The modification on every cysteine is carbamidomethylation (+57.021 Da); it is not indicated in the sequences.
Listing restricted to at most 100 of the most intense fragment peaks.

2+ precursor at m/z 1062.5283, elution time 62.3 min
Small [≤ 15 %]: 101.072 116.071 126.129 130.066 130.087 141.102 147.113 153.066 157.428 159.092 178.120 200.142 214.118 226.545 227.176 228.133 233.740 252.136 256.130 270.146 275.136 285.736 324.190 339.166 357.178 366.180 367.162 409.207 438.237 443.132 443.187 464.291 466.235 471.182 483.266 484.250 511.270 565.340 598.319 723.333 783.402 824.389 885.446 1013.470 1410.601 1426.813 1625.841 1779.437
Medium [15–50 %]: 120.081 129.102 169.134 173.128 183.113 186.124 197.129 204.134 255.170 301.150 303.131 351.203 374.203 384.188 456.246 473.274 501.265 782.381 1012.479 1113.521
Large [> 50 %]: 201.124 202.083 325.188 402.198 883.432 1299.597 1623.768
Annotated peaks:
y(1): 147.113
y(2): 204.134
y(3): 351.203
y(4): 464.291
y(5): 565.340
y(7): 782.381
y(8): 883.432
y(9): 1012.479
y(10): 1113.521
y(11): 1299.597
y(14): 1623.768
b(2): 201.124
b(4): 402.198
b(5): 501.265
b(6): 598.319
y(1)-H2O: 129.102
y(1)-NH3: 130.087
y(2)-H2O: 186.124
b(2)-H2O: 183.113
b(3)-H2O: 270.146
b(4)-H2O: 384.188
a(2): 173.128
a(4): 374.203
a(5): 473.274
int(VP-CO): 169.134
int(VP): 197.129
int(SN): 202.083
int(NV): 214.118
int(VQ): 228.133
int(SNV): 301.150
int(TSN): 303.131
int(PVQ): 325.188
int(PVQW): 511.270
immonium Q: 101.072
immonium F: 120.081
immonium W: 159.092
Assignment: VTSNVPVQWTETGCTLFGK, high, 99%
PTMs: only the fixed ones; Molecular formula: C94H146N24O30S; Monoisotopic mass: 2123.0357 Da; Precursor mass error: +3.0 ppm; Share of listed intensity explained: 78%; Bond coverage: 14 of 18; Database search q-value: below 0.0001; Protein: Major capsid protein E (FUT82_00560, A0A0B7GZV8); Position in protein: 221-239

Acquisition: Experimental condition: material: cell pellet. Digestion: trypsin. Note that the instrument was Q Exactive.